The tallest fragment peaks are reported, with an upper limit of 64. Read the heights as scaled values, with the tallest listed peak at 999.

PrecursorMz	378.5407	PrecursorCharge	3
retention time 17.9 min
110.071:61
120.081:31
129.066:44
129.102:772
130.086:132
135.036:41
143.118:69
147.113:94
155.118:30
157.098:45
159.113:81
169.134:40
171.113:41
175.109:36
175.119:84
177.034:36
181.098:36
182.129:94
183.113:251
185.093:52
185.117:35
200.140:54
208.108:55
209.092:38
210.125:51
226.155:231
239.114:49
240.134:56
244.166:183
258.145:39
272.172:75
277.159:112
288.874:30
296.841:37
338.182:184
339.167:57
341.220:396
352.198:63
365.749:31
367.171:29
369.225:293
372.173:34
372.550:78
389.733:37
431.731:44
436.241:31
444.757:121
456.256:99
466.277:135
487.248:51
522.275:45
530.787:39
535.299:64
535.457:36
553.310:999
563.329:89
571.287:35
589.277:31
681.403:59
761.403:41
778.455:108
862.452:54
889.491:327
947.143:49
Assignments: y1 +R (175.12), y2 +P (272.17), y3 +P (369.23), y3++ (185.12), y4 +P (466.28), y5 +P (563.33), b5 (571.29), b8 +PPP (862.45), y3-NH3 (352.20), a2 (159.11)
Peptide candidates:
- SVQQQPPPPR [90%]
Modifications: none | Molecular formula: C49H80N16O15 | Theoretical neutral mass: 1132.5989 Da | Explained intensity: 14% | Bond coverage: 5 of 9 | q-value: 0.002 | Protein: Actin nucleation-promoting factor WASL (WASL, O00401) | Location: 3-12 | Species: Homo sapiens | Residues the ladder does not order: S1-Q5
Likely co-fragmented peptide: QVQPKPSPPR, 3+, precursor 378.55. Ions: y4 (456.26), y5 (553.31), y6 (681.40), y7 (778.46)

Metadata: The sample was taken from Homo sapiens. Sample conditions: material: primary tumor tissue (colon); clinical group: gastrointestinal stromal tumor; extract: HLA class I peptides (W6/32 immunoprecipitation). Peptides analyzed as is, no protease digest. Spectra from Orbitrap Ascend.